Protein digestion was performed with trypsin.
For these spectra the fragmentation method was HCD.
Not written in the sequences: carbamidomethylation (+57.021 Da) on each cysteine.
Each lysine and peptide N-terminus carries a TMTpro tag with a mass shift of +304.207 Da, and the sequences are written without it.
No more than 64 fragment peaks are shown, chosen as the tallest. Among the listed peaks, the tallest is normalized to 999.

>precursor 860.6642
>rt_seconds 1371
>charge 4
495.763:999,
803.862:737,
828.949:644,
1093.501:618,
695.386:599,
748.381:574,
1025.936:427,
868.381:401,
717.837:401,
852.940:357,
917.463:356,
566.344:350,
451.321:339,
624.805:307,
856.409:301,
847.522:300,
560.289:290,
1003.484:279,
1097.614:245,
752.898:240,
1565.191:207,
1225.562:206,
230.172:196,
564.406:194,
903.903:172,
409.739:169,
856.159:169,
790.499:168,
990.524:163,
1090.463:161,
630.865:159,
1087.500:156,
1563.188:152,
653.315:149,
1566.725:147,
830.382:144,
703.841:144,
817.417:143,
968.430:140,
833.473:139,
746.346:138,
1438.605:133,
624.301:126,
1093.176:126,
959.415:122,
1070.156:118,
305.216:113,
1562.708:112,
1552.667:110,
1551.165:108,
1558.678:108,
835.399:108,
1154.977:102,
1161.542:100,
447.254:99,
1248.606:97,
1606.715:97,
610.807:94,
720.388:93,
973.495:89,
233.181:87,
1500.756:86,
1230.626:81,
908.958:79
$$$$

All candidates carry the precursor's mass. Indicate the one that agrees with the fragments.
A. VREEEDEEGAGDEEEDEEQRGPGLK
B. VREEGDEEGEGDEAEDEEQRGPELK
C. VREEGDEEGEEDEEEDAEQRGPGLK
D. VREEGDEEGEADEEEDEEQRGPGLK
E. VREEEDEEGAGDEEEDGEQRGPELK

The peptide is VREEGDEEGEGDEAEDEEQRGPELK (B). Looking at matched b and y ions, we get 5 for A, 32 for B, 14 for C, 14 for D and 11 for E.

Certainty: high, 99%
Annotated peaks: 305.22 -> whole tag; 409.74 -> b4(2+); 451.32 -> y1; 495.76 -> b6(2+); 560.29 -> b7(2+); 564.41 -> y2; 566.34 -> y7(2+); 624.81 -> b8(2+); 630.87 -> y8(2+); 653.32 -> b9(2+); 695.39 -> y9(2+); 717.84 -> b10(2+); 746.35 -> b11(2+); 752.90 -> y10(2+); 790.50 -> y4; 803.86 -> b12(2+); 817.42 -> y11(2+); 847.52 -> y5; 852.94 -> y12(2+); 856.16 -> prec-H2O(4+); 856.41 -> prec-NH3(4+); 868.38 -> b13(2+); 903.90 -> b14(2+); 917.46 -> y13(2+); 959.42 -> b23(3+); 968.43 -> b15(2+); 973.50 -> b6-NH3; 990.52 -> b6; 1003.48 -> y15(2+); 1025.94 -> b16(2+); 1090.46 -> b17(2+); 1154.98 -> b18(2+); 1225.56 -> y19(2+); 1248.61 -> b8; 1438.61 -> b23(2+); 1606.72 -> b12